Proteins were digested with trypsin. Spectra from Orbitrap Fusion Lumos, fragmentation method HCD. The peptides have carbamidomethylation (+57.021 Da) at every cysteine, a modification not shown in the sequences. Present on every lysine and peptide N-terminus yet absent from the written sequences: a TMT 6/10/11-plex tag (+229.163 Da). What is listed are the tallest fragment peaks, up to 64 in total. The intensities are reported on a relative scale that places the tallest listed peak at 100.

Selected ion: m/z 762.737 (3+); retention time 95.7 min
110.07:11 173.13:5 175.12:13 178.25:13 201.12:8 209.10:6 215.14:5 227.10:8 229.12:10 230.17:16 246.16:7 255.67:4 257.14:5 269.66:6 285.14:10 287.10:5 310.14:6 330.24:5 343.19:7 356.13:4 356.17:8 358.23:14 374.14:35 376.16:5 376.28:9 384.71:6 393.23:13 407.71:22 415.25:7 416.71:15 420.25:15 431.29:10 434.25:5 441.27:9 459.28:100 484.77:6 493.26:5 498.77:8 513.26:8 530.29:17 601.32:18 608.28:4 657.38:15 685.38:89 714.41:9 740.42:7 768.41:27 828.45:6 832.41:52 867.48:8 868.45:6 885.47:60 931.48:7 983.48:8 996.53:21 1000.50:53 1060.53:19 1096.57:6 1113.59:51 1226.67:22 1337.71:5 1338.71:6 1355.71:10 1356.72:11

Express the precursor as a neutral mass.
Neutral mass: 2285.189 Da; formula: (m/z − 1.00728) × 3.

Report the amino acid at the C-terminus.
Arginine (R).

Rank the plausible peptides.
GATPEM[Oxidation]VEILDGNLAHFAR (99%)

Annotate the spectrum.
175.12 (y(1)); 246.16 (y(2)); 393.23 (y(3)); 530.29 (y(4)); 601.32 (y(5)); 714.41 (y(6)); 828.45 (y(7)); 885.47 (y(8)); 1000.50 (y(9)); 1113.59 (y(10)); 1226.67 (y(11)); 1355.71 (y(12)); 358.23 (b(2)); 459.28 (b(3)); 685.38 (b(5)); 832.41 (b(6)); 931.48 (b(7)); 1060.53 (b(8)); 513.26 (y(4)-17); 868.45 (y(8)-17); 983.48 (y(9)-17); 1096.57 (y(10)-17); 1337.71 (y(12)-18); 441.27 (b(3)-18); 768.41 (b(6)-64); 867.48 (b(7)-64); 996.53 (b(8)-64); 330.24 (a(2)); 431.29 (a(3)); 657.38 (a(5)); 201.12 (int VE-28); 209.10 (int AH); 227.10 (int PE); 229.12 (int VE); 257.14 (int HF-28); 285.14 (int HF); 287.10 (int DGN); 356.13 (int PEM[Oxidation]-18); 356.17 (int AHF); 374.14 (int PEM[Oxidation]); 376.16 (int EM[Oxidation]V); 110.07 (imm H); 230.17 (tag ion); 1338.71 (y(12)-18 13C); 1356.72 (y(12) 13C)

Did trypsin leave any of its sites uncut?
No missed sites.